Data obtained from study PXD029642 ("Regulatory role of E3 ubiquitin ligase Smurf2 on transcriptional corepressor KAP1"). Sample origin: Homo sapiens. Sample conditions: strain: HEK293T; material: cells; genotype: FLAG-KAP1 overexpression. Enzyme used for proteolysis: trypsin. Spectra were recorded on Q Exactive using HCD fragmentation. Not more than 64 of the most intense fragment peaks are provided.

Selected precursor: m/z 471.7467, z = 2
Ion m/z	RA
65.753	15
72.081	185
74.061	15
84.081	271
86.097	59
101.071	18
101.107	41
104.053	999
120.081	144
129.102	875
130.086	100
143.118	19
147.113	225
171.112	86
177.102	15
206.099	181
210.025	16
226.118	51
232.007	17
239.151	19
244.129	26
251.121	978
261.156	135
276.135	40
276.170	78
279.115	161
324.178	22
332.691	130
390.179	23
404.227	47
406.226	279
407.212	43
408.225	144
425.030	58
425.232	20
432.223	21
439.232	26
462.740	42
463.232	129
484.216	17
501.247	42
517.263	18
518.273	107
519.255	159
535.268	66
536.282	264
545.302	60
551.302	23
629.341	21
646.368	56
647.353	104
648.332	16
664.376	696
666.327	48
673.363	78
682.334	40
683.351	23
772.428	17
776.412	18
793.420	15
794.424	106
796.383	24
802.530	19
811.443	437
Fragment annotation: 104.053 imm. M, 251.121 a(2), 129.102 y(1)-H2O, 664.376 y(5), 811.443 y(6), 406.226 y(6)^2, 84.081 imm. K-NH3, 536.282 y(4), 147.113 y(1), 279.115 b(2), 519.255 y(4)-NH3, 408.225 y(3), 120.081 imm. F, 261.156 y(2), 332.691 y(5)^2, 463.232 prec-NH3^2, 518.273 y(4)-H2O, 794.424 y(6)-NH3, 647.353 y(5)-NH3, 130.086 y(1)-NH3, 276.170 int FK, 535.268 b(4), 404.227 int FKQ, 407.212 b(3), 462.740 prec-H2O^2, 101.107 imm. K, 276.135 int QF, 682.334 b(5), 244.129 y(2)-NH3, 796.383 b(6), 390.179 b(3)-NH3, 324.178 y(5)-NH3^2, 517.263 b(4)-H2O, 101.071 imm. Q
Proposed peptide: MFKQFNK [99%]
Elemental formula: C44H67N11O10S
Monoisotopic mass: 941.4793 Da
Precursor error: -0.5 ppm
Explained intensity: 85%
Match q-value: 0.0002
Organism: Homo sapiens
Residues whose order the peaks leave open: none